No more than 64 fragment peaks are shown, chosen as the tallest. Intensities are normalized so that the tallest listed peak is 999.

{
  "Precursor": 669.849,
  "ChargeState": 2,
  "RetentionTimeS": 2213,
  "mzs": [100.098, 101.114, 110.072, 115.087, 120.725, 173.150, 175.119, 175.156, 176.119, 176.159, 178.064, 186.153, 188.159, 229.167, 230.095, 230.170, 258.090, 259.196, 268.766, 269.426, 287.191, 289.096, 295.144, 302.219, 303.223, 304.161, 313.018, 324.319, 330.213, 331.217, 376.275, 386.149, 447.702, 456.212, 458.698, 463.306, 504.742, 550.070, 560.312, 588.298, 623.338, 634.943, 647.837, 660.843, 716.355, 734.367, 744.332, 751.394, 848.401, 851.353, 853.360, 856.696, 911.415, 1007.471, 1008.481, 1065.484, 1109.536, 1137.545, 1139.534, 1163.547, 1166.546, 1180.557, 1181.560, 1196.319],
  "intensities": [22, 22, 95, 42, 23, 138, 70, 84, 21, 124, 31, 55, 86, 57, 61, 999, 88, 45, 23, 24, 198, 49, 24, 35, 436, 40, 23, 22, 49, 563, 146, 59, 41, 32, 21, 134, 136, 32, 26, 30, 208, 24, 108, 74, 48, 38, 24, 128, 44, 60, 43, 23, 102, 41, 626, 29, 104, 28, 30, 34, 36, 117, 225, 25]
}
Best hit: [TMT6plex]-TPC[Carbamidomethyl]QC[Carbamidomethyl]SK[TMT6plex]
Confidence: firm, 99%
PTMs: a TMT 6/10/11-plex tag on the N-terminus, carbamidomethylation on C3, carbamidomethylation on C5 and a TMT 6/10/11-plex tag on K7
Formula: C49[13C]8H97N13[15N]2O17S2
Matched intensity: 63%
Bond coverage: 6 of 6
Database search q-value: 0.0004
Residues the ladder does not order: none
Marked peaks: int PC[Carbamidomethyl]-28 230.095, intact tag 230.170, int PC[Carbamidomethyl] 258.090, int C[Carbamidomethyl]Q 289.096, a1 303.223, b1 331.217, y1 376.275, int PC[Carbamidomethyl]Q 386.149, y5-17^2 447.702, y5^2 456.212, y2 463.306, y6^2 504.742, a3 560.312, b3 588.298, y3 623.338, precursor-18^2 660.843, b4 716.355, y4-17 734.367, y4 751.394, y5 911.415, y6 1008.481

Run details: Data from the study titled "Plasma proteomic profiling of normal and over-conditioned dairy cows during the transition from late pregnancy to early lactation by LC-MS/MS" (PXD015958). Biological source: Bos taurus. Sample conditions: strain: Holstein; material: blood plasma. Proteolysis: trypsin. Acquisition was done on Q Exactive Plus.